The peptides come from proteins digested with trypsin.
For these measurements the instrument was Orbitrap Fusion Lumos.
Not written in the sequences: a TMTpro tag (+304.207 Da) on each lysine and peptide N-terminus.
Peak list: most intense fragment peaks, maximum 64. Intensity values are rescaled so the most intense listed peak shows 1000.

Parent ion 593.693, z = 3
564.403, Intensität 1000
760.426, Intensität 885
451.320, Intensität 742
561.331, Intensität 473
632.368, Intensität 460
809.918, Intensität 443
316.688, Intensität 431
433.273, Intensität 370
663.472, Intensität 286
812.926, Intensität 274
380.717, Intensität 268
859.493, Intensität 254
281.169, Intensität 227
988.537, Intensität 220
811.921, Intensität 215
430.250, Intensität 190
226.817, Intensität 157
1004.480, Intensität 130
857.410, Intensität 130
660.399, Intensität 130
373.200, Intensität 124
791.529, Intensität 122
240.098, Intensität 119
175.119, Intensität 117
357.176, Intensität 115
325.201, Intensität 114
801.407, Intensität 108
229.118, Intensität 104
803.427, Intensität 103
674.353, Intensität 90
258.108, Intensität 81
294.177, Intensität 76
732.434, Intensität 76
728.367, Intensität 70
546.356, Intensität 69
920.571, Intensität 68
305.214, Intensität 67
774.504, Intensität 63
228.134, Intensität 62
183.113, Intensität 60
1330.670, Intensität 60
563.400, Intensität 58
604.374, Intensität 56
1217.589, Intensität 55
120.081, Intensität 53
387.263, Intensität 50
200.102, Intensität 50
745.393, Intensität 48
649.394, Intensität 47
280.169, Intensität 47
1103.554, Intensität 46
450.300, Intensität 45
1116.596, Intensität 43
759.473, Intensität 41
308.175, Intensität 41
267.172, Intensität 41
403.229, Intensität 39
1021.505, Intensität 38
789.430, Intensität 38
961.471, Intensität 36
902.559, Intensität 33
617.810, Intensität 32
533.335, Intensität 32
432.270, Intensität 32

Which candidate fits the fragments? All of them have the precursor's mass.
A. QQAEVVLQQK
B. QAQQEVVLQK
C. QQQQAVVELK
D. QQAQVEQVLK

D fits best.

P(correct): 0.99
Labelled peaks: 200.102: QA internal, 228.134: QV internal, 229.118: VE internal, 240.098: EQ-H2O internal, 258.108: EQ internal, 305.214: intact tag, 357.176: QVE internal, 433.273: b1, 451.320: y1, 533.335: a2, 561.331: b2, 564.403: y2, 604.374: a3, 632.368: b3, 663.472: y3, 732.434: a4, 760.426: b4, 774.504: y4-NH3, 791.529: y4, 859.493: b5, 902.559: y5-H2O, 920.571: y5, 988.537: b6, 1116.596: b7
Probable co-eluting peptide: QLNVFEGERVER [z=3] - 175.119: y1, 403.229: y3, 546.356: b2, 660.399: b3, 745.393: y6, 759.473: b4, 1021.505: y8